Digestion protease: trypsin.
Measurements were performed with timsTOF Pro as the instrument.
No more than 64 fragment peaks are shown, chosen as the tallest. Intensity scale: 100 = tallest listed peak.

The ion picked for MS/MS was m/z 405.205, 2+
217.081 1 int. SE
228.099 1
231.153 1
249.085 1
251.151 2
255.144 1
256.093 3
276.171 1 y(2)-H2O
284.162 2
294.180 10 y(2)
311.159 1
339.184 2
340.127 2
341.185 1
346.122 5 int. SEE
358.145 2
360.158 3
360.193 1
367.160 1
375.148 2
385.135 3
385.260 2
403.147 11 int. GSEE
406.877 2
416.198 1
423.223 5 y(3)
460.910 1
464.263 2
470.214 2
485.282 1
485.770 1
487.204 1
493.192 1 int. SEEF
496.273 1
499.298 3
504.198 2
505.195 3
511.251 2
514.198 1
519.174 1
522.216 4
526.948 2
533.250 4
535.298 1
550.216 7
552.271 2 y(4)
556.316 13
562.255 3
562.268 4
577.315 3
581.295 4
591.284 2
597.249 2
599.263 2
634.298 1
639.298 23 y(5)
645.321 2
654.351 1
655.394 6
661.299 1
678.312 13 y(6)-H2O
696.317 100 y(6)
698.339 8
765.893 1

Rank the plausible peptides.
IGSEEFK (0.99)

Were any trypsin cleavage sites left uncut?
Zero.

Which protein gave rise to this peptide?
Lipocalin family protein (KSU80_16880, A0AB35CBA8), residues 111 to 117; it is shared, with other genes numbering 1.

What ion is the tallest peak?
The m/z 696.317 peak is y(6), meaning the last 6 residues (GSEEFK), charge 1+.